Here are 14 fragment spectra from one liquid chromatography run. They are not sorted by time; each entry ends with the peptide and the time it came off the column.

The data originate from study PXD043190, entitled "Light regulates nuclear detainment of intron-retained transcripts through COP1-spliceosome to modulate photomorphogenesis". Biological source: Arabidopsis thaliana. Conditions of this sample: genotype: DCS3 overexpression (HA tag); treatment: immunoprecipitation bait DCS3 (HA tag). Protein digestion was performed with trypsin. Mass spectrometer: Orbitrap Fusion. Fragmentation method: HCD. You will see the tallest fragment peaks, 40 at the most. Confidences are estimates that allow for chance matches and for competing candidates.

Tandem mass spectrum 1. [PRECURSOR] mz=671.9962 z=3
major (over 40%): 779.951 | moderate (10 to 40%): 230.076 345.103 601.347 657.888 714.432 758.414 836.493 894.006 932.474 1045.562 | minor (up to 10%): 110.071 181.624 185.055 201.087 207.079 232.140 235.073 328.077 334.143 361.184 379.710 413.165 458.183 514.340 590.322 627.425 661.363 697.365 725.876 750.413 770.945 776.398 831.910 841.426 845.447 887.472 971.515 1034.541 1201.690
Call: M(+15.99)SVETGPYVFHYIIEGR
How sure: 0.99
Assignments:
110.07,Imm-H
207.08,a2
232.14,y2
235.07,b2
334.14,b3
361.18,y3
697.37,y11++
725.88,y12++
750.41,y6
776.40,y13++
831.91,y14-H2O++
887.47,y7
1034.54,y8
Retention time: 94.7 min

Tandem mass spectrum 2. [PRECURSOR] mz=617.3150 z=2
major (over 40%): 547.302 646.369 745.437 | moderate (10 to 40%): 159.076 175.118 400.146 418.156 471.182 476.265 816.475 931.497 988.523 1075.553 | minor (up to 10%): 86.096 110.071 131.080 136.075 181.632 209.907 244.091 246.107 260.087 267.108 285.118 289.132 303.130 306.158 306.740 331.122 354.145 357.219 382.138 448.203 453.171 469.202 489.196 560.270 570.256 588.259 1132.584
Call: TGSGDAVVAGIMR
How sure: 0.99
Assignments:
86.10,Imm-L/I
131.08,a2
159.08,b2
175.12,y1
244.09,int(GDA)
246.11,b3
260.09,int(SGD)
285.12,b4-H2O
289.13,y2-NH3
303.13,b4
306.16,y2
331.12,int(SGDA)
400.15,b5-H2O
418.16,b5
471.18,b6-H2O
476.27,y4
489.20,b6
547.30,y5
560.27,a7
570.26,b7-H2O
588.26,b7
646.37,y6
745.44,y7
816.48,y8
931.50,y9
988.52,y10
1075.55,y11
1132.58,y12
Retention time: 59.8 min

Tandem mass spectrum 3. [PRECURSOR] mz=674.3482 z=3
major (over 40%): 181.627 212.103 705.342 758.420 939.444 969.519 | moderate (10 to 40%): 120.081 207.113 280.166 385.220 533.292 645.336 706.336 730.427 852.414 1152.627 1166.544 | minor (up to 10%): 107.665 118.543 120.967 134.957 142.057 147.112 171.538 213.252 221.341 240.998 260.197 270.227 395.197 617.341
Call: DLRPYIPNISFGDSGEIK
How sure: 0.99
Assignments:
120.08,Imm-F
147.11,y1
212.10,int(PN)
260.20,y2
385.22,b3
533.29,y5
617.34,a5
645.34,b5
705.34,y7
730.43,a6
758.42,b6
852.41,y8
939.44,y9
969.52,b8
Retention time: 100.1 min

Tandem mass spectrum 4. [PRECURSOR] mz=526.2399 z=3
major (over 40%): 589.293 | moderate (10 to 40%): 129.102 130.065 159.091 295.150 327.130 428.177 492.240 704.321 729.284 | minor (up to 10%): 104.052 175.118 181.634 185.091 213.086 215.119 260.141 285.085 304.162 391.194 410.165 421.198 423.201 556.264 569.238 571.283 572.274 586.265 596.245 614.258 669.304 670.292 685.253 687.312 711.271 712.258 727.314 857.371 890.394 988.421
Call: MKPDNTWDPTSER
How sure: 0.98
Assignments:
104.05,Imm-M
159.09,Imm-W
175.12,y1
185.09,int(PD-CO)
213.09,int(PD)
260.14,b2
295.15,y5++
304.16,y2
327.13,int(PDN)
391.19,y3
428.18,int(PDNT)
492.24,y4
569.24,b5-NH3
571.28,y5-H2O
572.27,y5-NH3
586.27,b5
589.29,y5
614.26,int(PDNTW)
669.30,b6-H2O
670.29,b6-NH3
687.31,b6
704.32,y6
729.28,int(PDNTWD)
890.39,y7
988.42,b8
Retention time: 37.9 min

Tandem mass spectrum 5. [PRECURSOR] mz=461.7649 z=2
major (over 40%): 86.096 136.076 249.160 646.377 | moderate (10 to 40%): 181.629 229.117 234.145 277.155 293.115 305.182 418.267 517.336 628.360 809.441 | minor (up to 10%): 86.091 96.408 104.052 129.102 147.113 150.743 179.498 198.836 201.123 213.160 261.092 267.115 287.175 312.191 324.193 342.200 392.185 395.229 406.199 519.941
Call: LYEVLASK
How sure: 0.99
Assignments:
86.10,Imm-L/I
129.10,y1-H2O
136.08,Imm-Y
147.11,y1
201.12,y4-NH3++
213.16,int(VL)
229.12,int(EV)
234.15,y2
249.16,a2
277.16,b2
287.18,y3-H2O
293.12,int(YE)
305.18,y3
324.19,int(EVL-H2O)
342.20,int(EVL)
392.19,int(YEV)
406.20,b3
418.27,y4
517.34,y5
646.38,y6
809.44,y7
Retention time: 45.7 min

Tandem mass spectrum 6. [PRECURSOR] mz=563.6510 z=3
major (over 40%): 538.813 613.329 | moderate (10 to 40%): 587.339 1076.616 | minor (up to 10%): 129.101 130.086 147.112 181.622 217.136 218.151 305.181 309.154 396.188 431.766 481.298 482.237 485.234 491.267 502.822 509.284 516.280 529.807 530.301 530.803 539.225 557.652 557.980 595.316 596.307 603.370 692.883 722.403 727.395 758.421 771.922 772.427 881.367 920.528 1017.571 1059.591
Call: RPRPLLEVDPPNSAK
How sure: 0.99
Assignments:
129.10,y1-H2O
130.09,y1-NH3
147.11,y1
218.15,y2
305.18,y3
309.15,int(PPN)
396.19,int(PPNS)
431.77,b7++
481.30,b8++
516.28,y5
529.81,b9-H2O++
530.30,b9-NH3++
530.80,b9-NH3++ iso1
538.81,b9++
557.65,precursor-H2O+++
557.98,precursor-NH3+++
587.34,b10++
595.32,y6-H2O
596.31,y6-NH3
603.37,b5-NH3
613.33,y6
692.88,b12++
727.40,b13-H2O++
771.92,b14++
772.43,b14++ iso1
1059.59,b9-NH3
1076.62,b9
Retention time: 41.5 min

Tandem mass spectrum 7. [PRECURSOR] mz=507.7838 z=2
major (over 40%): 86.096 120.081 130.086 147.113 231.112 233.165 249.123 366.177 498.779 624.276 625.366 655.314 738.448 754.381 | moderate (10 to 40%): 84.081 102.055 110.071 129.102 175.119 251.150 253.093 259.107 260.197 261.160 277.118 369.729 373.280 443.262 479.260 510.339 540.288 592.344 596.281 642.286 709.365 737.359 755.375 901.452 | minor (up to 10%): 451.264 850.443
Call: EFLDHIIK
How sure: 0.99
Assignments:
84.08,Imm-K-NH3
86.10,Imm-L/I
102.06,a1
110.07,Imm-H
120.08,Imm-F
129.10,y1-H2O
130.09,y1-NH3
147.11,y1
233.17,int(FL-CO)
249.12,a2
251.15,int(HI)
253.09,int(DH)
259.11,b2-H2O
260.20,y2
261.16,int(FL)
277.12,b2
366.18,int(LDH)
369.73,y6++
373.28,y3
443.26,y7++
479.26,int(LDHI)
498.78,precursor-H2O++
510.34,y4
624.28,b5-H2O
625.37,y5
642.29,b5
737.36,b6-H2O
738.45,y6
755.38,b6
850.44,b7-H2O
Retention time: 64.2 min

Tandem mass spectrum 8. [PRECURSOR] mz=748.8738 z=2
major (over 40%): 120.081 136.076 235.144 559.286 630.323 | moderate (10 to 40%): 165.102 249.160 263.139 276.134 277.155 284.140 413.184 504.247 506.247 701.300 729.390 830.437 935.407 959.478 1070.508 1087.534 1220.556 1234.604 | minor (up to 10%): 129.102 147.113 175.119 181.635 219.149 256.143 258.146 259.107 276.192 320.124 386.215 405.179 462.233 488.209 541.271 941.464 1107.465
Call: YVFQETVAPWEK
How sure: 0.99
Assignments:
120.08,Imm-F
129.10,y1-H2O
136.08,Imm-Y
147.11,y1
235.14,a2
256.14,int(PW-CO)
258.15,y2-H2O
263.14,b2
276.13,int(FQ)
284.14,int(PW)
405.18,int(FQE)
462.23,y3
504.25,int(VFQE)
541.27,y4-H2O
559.29,y4
630.32,y5
729.39,y6
830.44,y7
941.46,y8-H2O
959.48,y8
1070.51,y9-NH3
1087.53,y9
1234.60,y10
Retention time: 86.8 min

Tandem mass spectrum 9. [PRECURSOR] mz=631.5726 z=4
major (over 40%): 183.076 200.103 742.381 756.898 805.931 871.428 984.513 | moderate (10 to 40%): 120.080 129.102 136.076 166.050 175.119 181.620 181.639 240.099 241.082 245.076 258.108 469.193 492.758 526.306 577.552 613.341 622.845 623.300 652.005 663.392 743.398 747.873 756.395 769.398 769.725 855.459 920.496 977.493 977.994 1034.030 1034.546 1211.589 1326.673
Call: AQQELDEVVGKDNIIEESHITR
How sure: 0.99
Assignments:
175.12,y1
183.08,b2-NH3
200.10,b2
240.10,int(QE-H2O)
245.08,int(DE)
258.11,int(QE)
492.76,y8++
526.31,y4
613.34,y5
652.01,y17+++
742.38,y6
747.87,y13-NH3++
756.40,y13++
756.90,y13++ iso1
805.93,y14++
855.46,y15++
871.43,y7
977.49,y17++
977.99,y17++ iso1
984.51,y8
1034.03,y18++
1326.67,y11
Retention time: 76.2 min

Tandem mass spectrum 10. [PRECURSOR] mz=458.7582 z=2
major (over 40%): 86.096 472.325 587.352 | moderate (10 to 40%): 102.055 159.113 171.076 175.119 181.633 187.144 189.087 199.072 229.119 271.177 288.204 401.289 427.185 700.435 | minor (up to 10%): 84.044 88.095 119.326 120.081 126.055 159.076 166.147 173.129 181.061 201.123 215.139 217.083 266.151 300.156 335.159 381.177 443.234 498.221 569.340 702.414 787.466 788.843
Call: ESLDALLR
How sure: 0.99
Assignments:
84.04,Imm-E-H2O
86.10,Imm-L/I
102.06,a1
173.13,int(SL-CO)
175.12,y1
189.09,a2
199.07,b2-H2O
201.12,int(SL)
217.08,b2
229.12,int(LD)
271.18,y2-NH3
288.20,y2
300.16,int(LDA)
401.29,y3
427.19,b4-H2O
472.33,y4
498.22,b5-H2O
569.34,y5-H2O
587.35,y5
700.44,y6
787.47,y7
Retention time: 69.9 min

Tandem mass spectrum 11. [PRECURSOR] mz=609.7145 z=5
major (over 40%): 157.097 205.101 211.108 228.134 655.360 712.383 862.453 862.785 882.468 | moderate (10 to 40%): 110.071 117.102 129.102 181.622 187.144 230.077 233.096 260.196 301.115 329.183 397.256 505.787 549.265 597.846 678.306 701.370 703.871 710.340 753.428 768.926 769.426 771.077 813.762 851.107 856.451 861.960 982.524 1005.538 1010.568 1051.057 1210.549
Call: VQTMEQQVHLQDALNDALKEEVQHLK
How sure: 0.99
Assignments:
110.07,Imm-H
129.10,y1-H2O
205.10,int(TM-CO)
211.11,b2-NH3
228.13,b2
230.08,int(ND)
233.10,int(TM)
260.20,y2
301.12,int(NDA)
329.18,b3
397.26,y3
505.79,y8++
597.85,y10++
655.36,y11++
703.87,y12-NH3++
710.34,b12-H2O++
712.38,y12++
753.43,y6
768.93,y13++
769.43,y13++ iso1
861.96,y15++
862.45,y22+++
862.79,y22+++ iso1
882.47,y7
982.52,y17++
1010.57,y8
1051.06,y18++
Retention time: 99.5 min

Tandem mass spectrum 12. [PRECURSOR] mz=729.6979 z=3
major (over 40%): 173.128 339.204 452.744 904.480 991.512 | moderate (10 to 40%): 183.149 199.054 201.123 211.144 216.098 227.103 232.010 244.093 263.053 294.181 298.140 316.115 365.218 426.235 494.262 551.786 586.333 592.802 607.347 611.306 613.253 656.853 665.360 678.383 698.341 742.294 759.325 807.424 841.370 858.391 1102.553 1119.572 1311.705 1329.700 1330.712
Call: SLNEGEEVPLQSPEAIEAFK
How sure: 0.99
Assignments:
173.13,a2
183.15,int(PL-CO)
201.12,b2
211.14,int(PL)
216.10,int(QS)
227.10,int(PE)
244.09,int(NE)
294.18,y2
298.14,b3-NH3
316.12,int(EGE)
339.20,int(PLQ)
365.22,y3
426.24,int(PLQS)
452.74,y8++
494.26,y4
607.35,y5
611.31,int(PEAIEA)
613.25,b6-NH3
665.36,y12++
678.38,y6
742.29,b7-NH3
759.33,b7
807.42,y7
858.39,b8
904.48,y8
991.51,y9
1102.55,y10-NH3
1119.57,y10
1311.71,y12-H2O
1329.70,y12
1330.71,y12 iso1
Retention time: 94.2 min

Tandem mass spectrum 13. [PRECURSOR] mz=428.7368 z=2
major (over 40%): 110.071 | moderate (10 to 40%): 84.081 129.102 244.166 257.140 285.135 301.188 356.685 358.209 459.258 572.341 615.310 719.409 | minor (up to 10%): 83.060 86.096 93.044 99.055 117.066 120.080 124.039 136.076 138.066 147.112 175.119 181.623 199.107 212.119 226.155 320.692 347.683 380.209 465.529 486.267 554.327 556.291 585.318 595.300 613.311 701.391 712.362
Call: HFLTGGPK
How sure: 0.99
Assignments:
84.08,Imm-K-NH3
86.10,Imm-L/I
110.07,Imm-H
120.08,Imm-F
129.10,y1-H2O
147.11,y1
226.16,y2-H2O
244.17,y2
257.14,a2
285.14,b2
301.19,y3
358.21,y4
380.21,b3-H2O
459.26,y5
554.33,y6-H2O
556.29,b5
572.34,y6
585.32,a6
595.30,b6-H2O
613.31,b6
719.41,y7
Retention time: 21.1 min

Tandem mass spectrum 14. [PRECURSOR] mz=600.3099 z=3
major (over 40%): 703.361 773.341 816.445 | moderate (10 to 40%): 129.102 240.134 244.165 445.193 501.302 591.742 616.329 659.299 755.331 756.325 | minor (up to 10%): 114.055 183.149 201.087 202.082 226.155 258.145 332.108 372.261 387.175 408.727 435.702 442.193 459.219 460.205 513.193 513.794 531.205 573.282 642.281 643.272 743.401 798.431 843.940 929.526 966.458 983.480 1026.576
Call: (+42.01)-ASNSEKNPLLSDEKPK
How sure: 0.99
Assignments:
114.06,b1
129.10,y1-H2O
201.09,b2
202.08,int(SN)
226.16,y2-H2O
240.13,int(EK-H2O)
244.17,y2
258.15,int(EK)
332.11,int(SDE)
372.26,y3
387.18,b7++
408.73,y7++
435.70,b8++
445.19,int(LSDE)
459.22,int(NSEK)
460.21,int(SDEK)
501.30,y4
513.19,b5-H2O
513.79,y9++
531.21,b5
616.33,y5
659.30,b6
703.36,y6
755.33,b7-H2O
773.34,b7
798.43,y7-H2O
816.45,y7
929.53,y8
966.46,b9-NH3
983.48,b9
1026.58,y9
Retention time: 38.3 min